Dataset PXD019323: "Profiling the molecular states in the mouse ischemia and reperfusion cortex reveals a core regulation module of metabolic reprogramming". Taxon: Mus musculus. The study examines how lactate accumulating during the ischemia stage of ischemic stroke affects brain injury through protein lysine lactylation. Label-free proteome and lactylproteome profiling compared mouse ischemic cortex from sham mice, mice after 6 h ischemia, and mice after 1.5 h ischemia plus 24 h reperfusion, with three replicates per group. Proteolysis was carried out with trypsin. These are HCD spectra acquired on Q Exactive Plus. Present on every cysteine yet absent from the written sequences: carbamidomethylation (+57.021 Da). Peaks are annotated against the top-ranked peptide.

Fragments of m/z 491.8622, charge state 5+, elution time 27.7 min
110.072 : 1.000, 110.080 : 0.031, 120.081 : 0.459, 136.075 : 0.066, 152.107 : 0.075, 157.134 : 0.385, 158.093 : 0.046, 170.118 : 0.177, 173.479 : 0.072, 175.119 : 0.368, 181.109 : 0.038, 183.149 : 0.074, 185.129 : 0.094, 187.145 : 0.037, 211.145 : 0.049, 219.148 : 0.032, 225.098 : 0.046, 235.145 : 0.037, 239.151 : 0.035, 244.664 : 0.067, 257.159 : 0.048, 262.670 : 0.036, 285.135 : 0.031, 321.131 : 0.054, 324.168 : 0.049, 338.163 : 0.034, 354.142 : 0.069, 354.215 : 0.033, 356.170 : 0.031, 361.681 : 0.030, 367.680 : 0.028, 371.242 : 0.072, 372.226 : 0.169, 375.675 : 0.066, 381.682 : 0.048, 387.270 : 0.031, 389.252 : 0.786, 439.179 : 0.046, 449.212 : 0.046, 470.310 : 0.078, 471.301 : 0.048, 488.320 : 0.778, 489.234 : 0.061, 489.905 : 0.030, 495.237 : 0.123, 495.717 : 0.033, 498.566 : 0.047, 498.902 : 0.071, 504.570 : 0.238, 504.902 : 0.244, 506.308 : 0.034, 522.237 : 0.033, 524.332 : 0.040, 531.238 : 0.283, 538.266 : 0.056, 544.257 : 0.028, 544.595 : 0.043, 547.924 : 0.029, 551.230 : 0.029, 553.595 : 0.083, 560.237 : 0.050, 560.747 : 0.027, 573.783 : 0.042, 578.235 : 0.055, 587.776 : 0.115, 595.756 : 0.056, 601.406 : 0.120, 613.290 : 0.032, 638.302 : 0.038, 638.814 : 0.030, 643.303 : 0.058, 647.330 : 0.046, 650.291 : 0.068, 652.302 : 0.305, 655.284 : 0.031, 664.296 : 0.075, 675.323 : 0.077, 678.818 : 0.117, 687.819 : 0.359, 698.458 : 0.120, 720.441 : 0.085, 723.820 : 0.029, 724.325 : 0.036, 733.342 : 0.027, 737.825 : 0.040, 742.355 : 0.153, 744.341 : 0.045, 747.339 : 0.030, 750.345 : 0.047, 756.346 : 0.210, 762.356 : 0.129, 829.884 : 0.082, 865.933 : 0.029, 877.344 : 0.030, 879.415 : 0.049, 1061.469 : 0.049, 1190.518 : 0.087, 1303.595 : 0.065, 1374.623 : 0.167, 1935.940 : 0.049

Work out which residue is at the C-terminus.
It is arginine (R).

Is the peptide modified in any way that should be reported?
Yes, it has hydroxyisobutyrylation on K20.

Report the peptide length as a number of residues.
Number of residues: 21.

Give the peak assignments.
110.072 -> immonium H, 120.081 -> immonium F, 157.134 -> a_2, 158.093 -> y_1-NH3, 175.119 -> y_1, 183.149 -> int(PL-CO), 185.129 -> b_2, 211.145 -> int(PL), 225.098 -> int(SH), 244.664 -> y_3++, 285.135 -> int(HF), 338.163 -> b_6++, 354.142 -> int(SHE), 356.170 -> int(AHF), 371.242 -> y_2-H2O, 372.226 -> y_2-NH3, 381.682 -> b_7++, 389.252 -> y_2, 470.310 -> y_3-H2O, 488.320 -> y_3, 504.570 -> b_14+++, 504.902 -> b_14+++ isotope, 522.237 -> b_10-H2O++, 531.238 -> b_10++, 538.266 -> b_5, 553.595 -> b_15+++, 587.776 -> b_11++, 601.406 -> y_4, 643.303 -> b_12-H2O++, 647.330 -> a_6, 652.302 -> b_12++, 675.323 -> b_6, 678.818 -> b_13-H2O++, 687.819 -> b_13++, 698.458 -> y_5, 744.341 -> b_7-H2O, 747.339 -> b_14-H2O++, 756.346 -> b_14++, 762.356 -> b_7, 829.884 -> b_15++, 879.415 -> b_16++, 1061.469 -> b_10, 1303.595 -> b_12, 1374.623 -> b_13

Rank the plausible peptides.
AISHEHSPSDLEAHFVPLVK(+86.04)R
Match probability: 90%
Also possible: none close

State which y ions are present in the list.
y1, y2, y3, y4 and y5.

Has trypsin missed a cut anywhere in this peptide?
Missed sites: 0.

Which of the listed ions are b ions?
b2, b5, b6, b7, b10, b11, b12, b13, b14, b15 and b16.